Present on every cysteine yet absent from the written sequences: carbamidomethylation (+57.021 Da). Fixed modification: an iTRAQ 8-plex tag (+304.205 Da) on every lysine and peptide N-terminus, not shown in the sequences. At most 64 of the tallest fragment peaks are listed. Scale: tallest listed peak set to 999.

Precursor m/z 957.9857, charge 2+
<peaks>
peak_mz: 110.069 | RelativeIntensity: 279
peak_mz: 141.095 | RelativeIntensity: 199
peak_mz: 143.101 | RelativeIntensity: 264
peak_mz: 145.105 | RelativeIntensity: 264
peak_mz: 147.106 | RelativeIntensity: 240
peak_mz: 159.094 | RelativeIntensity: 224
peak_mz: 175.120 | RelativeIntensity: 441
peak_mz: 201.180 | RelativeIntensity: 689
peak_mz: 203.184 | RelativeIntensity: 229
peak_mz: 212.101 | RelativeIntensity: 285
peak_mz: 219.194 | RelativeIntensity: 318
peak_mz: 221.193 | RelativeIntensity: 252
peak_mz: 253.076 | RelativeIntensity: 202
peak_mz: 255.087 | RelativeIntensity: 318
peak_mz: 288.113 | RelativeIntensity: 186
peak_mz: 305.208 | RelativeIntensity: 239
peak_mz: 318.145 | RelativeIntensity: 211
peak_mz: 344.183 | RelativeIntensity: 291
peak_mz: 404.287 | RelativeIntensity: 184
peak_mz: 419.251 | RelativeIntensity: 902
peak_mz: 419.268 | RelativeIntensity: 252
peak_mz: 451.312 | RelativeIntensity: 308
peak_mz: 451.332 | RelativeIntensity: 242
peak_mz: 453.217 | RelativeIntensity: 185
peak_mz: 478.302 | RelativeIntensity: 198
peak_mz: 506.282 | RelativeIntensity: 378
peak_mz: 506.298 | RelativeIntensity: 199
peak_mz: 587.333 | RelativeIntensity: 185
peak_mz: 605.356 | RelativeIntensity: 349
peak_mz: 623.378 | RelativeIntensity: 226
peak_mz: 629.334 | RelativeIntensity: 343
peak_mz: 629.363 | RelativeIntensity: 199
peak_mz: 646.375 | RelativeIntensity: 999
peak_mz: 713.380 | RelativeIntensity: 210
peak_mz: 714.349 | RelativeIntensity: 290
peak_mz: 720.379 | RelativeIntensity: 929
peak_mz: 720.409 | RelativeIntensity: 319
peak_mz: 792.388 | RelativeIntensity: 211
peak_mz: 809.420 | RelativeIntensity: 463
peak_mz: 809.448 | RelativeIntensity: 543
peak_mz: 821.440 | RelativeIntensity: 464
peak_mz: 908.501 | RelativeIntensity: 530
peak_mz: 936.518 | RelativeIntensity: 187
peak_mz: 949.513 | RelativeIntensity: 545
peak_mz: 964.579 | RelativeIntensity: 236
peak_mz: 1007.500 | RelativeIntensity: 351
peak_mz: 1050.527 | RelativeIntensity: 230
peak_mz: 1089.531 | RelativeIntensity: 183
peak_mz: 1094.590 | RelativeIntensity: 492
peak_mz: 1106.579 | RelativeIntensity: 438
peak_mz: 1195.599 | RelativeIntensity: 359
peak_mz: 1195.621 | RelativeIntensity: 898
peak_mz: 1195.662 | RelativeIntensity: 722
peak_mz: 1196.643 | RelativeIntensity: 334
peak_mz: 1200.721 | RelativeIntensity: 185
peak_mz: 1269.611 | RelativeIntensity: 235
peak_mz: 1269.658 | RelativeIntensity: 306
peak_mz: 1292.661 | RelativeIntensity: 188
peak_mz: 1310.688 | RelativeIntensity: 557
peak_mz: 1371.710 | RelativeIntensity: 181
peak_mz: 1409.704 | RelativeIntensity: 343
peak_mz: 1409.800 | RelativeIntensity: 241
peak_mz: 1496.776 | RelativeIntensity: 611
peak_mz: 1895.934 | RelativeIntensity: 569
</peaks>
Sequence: NSVDTWVYPNLFR - 99%
PTMs: only the fixed ones
Monoisotopic mass: 1913.9943 Da
Precursor error: -19.5 ppm
Intensity explained: 45%
Backbone bonds with an ion: 9 of 12
Matched peaks:
<peaks>
peak_mz: 110.069 | RelativeIntensity: 279 | ann: ?
peak_mz: 141.095 | RelativeIntensity: 199 | ann: ?
peak_mz: 143.101 | RelativeIntensity: 264 | ann: ?
peak_mz: 145.105 | RelativeIntensity: 264 | ann: ?
peak_mz: 147.106 | RelativeIntensity: 240 | ann: ?
peak_mz: 159.094 | RelativeIntensity: 224 | ann: imm W
peak_mz: 175.120 | RelativeIntensity: 441 | ann: y1+
peak_mz: 201.180 | RelativeIntensity: 689 | ann: ?
peak_mz: 203.184 | RelativeIntensity: 229 | ann: ?
peak_mz: 212.101 | RelativeIntensity: 285 | ann: internal PN
peak_mz: 219.194 | RelativeIntensity: 318 | ann: ?
peak_mz: 221.193 | RelativeIntensity: 252 | ann: ?
peak_mz: 253.076 | RelativeIntensity: 202 | ann: ?
peak_mz: 255.087 | RelativeIntensity: 318 | ann: ?
peak_mz: 288.113 | RelativeIntensity: 186 | ann: ?
peak_mz: 305.208 | RelativeIntensity: 239 | ann: ?
peak_mz: 318.145 | RelativeIntensity: 211 | ann: ?
peak_mz: 344.183 | RelativeIntensity: 291 | ann: ?
peak_mz: 404.287 | RelativeIntensity: 184 | ann: ?
peak_mz: 419.251 | RelativeIntensity: 902 | ann: b1+
peak_mz: 419.268 | RelativeIntensity: 252 | ann: ?
peak_mz: 451.312 | RelativeIntensity: 308 | ann: ?
peak_mz: 451.332 | RelativeIntensity: 242 | ann: ?
peak_mz: 453.217 | RelativeIntensity: 185 | ann: ?
peak_mz: 478.302 | RelativeIntensity: 198 | ann: ?
peak_mz: 506.282 | RelativeIntensity: 378 | ann: b2+
peak_mz: 506.298 | RelativeIntensity: 199 | ann: ?
peak_mz: 587.333 | RelativeIntensity: 185 | ann: ?
peak_mz: 605.356 | RelativeIntensity: 349 | ann: b3+
peak_mz: 623.378 | RelativeIntensity: 226 | ann: ?
peak_mz: 629.334 | RelativeIntensity: 343 | ann: y5-NH3+
peak_mz: 629.363 | RelativeIntensity: 199 | ann: ?
peak_mz: 646.375 | RelativeIntensity: 999 | ann: y5+
peak_mz: 713.380 | RelativeIntensity: 210 | ann: ?
peak_mz: 714.349 | RelativeIntensity: 290 | ann: ?
peak_mz: 720.379 | RelativeIntensity: 929 | ann: b4+
peak_mz: 720.409 | RelativeIntensity: 319 | ann: ?
peak_mz: 792.388 | RelativeIntensity: 211 | ann: ?
peak_mz: 809.420 | RelativeIntensity: 463 | ann: y6+
peak_mz: 809.448 | RelativeIntensity: 543 | ann: ?
peak_mz: 821.440 | RelativeIntensity: 464 | ann: b5+
peak_mz: 908.501 | RelativeIntensity: 530 | ann: y7+
peak_mz: 936.518 | RelativeIntensity: 187 | ann: ?
peak_mz: 949.513 | RelativeIntensity: 545 | ann: ?
peak_mz: 964.579 | RelativeIntensity: 236 | ann: ?
peak_mz: 1007.500 | RelativeIntensity: 351 | ann: b6+
peak_mz: 1050.527 | RelativeIntensity: 230 | ann: ?
peak_mz: 1089.531 | RelativeIntensity: 183 | ann: b7-NH3+
peak_mz: 1094.590 | RelativeIntensity: 492 | ann: y8+
peak_mz: 1106.579 | RelativeIntensity: 438 | ann: b7+
peak_mz: 1195.599 | RelativeIntensity: 359 | ann: ?
peak_mz: 1195.621 | RelativeIntensity: 898 | ann: y9+
peak_mz: 1195.662 | RelativeIntensity: 722 | ann: ?
peak_mz: 1196.643 | RelativeIntensity: 334 | ann: ?
peak_mz: 1200.721 | RelativeIntensity: 185 | ann: ?
peak_mz: 1269.611 | RelativeIntensity: 235 | ann: ?
peak_mz: 1269.658 | RelativeIntensity: 306 | ann: b8+
peak_mz: 1292.661 | RelativeIntensity: 188 | ann: y10-H2O+
peak_mz: 1310.688 | RelativeIntensity: 557 | ann: ?
peak_mz: 1371.710 | RelativeIntensity: 181 | ann: ?
peak_mz: 1409.704 | RelativeIntensity: 343 | ann: y11+
peak_mz: 1409.800 | RelativeIntensity: 241 | ann: ?
peak_mz: 1496.776 | RelativeIntensity: 611 | ann: y12+
peak_mz: 1895.934 | RelativeIntensity: 569 | ann: ?
</peaks>

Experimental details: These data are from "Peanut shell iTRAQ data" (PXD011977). The sample was prepared from Arachis hypogaea. Conditions of this sample: run type: fraction series; material: shell; extract: high-pH reversed-phase peptide fraction; itraq channels: mixed treatment conditions. Enzyme: trypsin. These spectra were measured on TripleTOF 5600.